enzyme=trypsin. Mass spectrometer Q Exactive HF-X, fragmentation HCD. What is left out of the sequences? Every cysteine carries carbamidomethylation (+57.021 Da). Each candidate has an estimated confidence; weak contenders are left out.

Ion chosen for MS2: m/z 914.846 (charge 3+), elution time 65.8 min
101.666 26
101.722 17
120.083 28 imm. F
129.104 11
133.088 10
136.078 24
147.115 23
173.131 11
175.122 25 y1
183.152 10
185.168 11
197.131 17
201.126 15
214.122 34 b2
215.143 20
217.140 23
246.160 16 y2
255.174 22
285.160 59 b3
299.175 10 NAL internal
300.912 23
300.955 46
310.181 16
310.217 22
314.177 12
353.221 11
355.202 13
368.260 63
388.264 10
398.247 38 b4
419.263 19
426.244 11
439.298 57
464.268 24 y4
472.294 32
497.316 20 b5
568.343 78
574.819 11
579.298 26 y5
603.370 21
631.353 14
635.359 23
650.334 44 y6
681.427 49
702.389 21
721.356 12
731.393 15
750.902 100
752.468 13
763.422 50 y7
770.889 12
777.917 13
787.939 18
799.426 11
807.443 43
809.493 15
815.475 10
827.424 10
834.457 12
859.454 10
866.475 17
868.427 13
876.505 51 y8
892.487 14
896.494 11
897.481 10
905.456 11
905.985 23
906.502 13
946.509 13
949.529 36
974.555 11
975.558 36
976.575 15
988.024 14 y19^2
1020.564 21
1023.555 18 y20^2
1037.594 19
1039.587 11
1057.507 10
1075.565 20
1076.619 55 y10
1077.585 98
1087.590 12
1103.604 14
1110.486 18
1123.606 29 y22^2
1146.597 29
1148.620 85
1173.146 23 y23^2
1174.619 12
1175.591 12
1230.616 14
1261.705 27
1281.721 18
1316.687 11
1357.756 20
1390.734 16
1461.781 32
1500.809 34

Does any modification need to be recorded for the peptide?
No, none.

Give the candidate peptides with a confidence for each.
VNALVSLANEKGGADNITVLLADFAAR
Posterior probability: 99%